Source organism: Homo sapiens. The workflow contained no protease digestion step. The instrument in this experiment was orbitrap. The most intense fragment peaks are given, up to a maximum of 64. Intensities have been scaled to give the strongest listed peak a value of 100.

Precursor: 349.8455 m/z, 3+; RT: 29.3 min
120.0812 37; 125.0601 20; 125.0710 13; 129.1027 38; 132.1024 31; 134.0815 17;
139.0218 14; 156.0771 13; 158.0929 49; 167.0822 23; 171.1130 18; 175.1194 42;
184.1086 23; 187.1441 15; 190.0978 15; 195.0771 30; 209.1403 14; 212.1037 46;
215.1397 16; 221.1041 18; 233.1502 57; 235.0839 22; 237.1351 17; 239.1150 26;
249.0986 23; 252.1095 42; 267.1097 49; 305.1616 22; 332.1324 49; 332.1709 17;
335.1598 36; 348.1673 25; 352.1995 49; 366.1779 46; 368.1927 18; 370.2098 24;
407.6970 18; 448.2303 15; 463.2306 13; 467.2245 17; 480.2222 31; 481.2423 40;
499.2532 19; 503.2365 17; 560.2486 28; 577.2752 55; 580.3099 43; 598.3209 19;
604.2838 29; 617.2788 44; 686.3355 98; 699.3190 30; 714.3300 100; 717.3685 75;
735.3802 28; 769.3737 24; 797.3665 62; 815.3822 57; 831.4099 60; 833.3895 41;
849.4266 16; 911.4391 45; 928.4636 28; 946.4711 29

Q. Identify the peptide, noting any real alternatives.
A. TPNHVEHTL (confidence 99%)

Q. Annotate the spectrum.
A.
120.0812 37 [n/a]; 125.0601 20 [n/a]; 125.0710 13 [n/a]; 129.1027 38 [n/a]; 132.1024 31 [y1]; 134.0815 17 [n/a];
139.0218 14 [n/a]; 156.0771 13 [n/a]; 158.0929 49 [n/a]; 167.0822 23 [n/a]; 171.1130 18 [a2]; 175.1194 42 [n/a];
184.1086 23 [n/a]; 187.1441 15 [n/a]; 190.0978 15 [n/a]; 195.0771 30 [n/a]; 209.1403 14 [n/a]; 212.1037 46 [n/a];
215.1397 16 [y2-18]; 221.1041 18 [n/a]; 233.1502 57 [y2]; 235.0839 22 [n/a]; 237.1351 17 [n/a]; 239.1150 26 [n/a];
249.0986 23 [n/a]; 252.1095 42 [n/a]; 267.1097 49 [n/a]; 305.1616 22 [n/a]; 332.1324 49 [n/a]; 332.1709 17 [n/a];
335.1598 36 [n/a]; 348.1673 25 [int. HVE-18]; 352.1995 49 [y3-18]; 366.1779 46 [int. HVE]; 368.1927 18 [y6^2+]; 370.2098 24 [y3];
407.6970 18 [n/a]; 448.2303 15 [int. PNHV]; 463.2306 13 [n/a]; 467.2245 17 [int. VEHT]; 480.2222 31 [int. NHVE]; 481.2423 40 [y4-18];
499.2532 19 [y4]; 503.2365 17 [int. HVEH]; 560.2486 28 [n/a]; 577.2752 55 [int. PNHVE]; 580.3099 43 [y5-18]; 598.3209 19 [y5];
604.2838 29 [n/a]; 617.2788 44 [n/a]; 686.3355 98 [n/a]; 699.3190 30 [n/a]; 714.3300 100 [int. PNHVEH]; 717.3685 75 [y6-18];
735.3802 28 [y6]; 769.3737 24 [n/a]; 797.3665 62 [b7-18]; 815.3822 57 [b7]; 831.4099 60 [y7-18]; 833.3895 41 [n/a];
849.4266 16 [y7]; 911.4391 45 [n/a]; 928.4636 28 [y8-18]; 946.4711 29 [y8]

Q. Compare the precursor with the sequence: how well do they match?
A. By calculation the m/z is 349.8454, which means an error of +0.2 ppm.